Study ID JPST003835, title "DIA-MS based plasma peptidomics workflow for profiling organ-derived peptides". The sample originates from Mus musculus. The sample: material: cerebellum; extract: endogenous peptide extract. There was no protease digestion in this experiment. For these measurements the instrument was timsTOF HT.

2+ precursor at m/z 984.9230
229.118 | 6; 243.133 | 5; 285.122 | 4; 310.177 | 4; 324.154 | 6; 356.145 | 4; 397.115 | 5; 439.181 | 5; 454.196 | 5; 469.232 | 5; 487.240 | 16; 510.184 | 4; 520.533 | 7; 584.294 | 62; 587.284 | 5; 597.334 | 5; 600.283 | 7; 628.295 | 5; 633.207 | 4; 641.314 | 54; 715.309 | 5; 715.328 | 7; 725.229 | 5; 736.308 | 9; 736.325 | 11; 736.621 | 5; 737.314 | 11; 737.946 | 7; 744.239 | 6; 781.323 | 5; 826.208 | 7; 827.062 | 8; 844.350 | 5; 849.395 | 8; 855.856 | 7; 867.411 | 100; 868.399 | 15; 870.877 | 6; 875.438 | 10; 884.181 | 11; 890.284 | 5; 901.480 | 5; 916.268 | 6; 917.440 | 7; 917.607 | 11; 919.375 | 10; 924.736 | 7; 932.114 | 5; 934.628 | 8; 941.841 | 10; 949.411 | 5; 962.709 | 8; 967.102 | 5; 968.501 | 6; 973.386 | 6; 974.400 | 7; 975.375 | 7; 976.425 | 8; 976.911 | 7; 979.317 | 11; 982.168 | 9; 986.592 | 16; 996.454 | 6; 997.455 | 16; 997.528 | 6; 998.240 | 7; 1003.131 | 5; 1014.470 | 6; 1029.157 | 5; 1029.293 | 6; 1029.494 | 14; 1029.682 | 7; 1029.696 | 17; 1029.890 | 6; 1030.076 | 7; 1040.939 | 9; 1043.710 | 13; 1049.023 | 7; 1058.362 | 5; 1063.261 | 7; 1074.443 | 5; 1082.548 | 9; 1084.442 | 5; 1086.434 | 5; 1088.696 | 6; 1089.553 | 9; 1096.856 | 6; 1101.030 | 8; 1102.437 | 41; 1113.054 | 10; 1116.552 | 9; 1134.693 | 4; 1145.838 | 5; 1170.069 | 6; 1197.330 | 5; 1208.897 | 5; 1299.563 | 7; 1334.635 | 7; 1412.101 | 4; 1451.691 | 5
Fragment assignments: 487.240 is y4 | 584.294 is y5 +P | 641.314 is y6 +G | 867.411 is y8 +PE | 996.454 is y9 +E | 600.283 is b5 | 715.309 is b6 +D | 844.350 is b7 +E | 973.386 is b8 +E | 1102.437 is b9 +E | 243.133 is y2-H2O | 469.232 is y4-H2O | 849.395 is y8-H2O | 1084.442 is b9-H2O | 1074.443 is a9 | 976.425 is precursor-NH3^2+ | 324.154 is internal-PPE | 356.145 is internal-EEP
Assignment: VLEEEDEEEPEGPPEEL (near certain)
Mods: none
Elemental formula: C83H125N17O38
Precursor error: -2.9 ppm
Intensity explained: 37%
Cleavages seen: 8 of 16
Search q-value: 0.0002
Protein: Ubiquinol-cytochrome c reductase complex assembly factor 4 (Uqcc4, Q6RUT7)
Taxon: Mus musculus
Residues the ladder does not order: V1-E5, P10-E11, P14-L17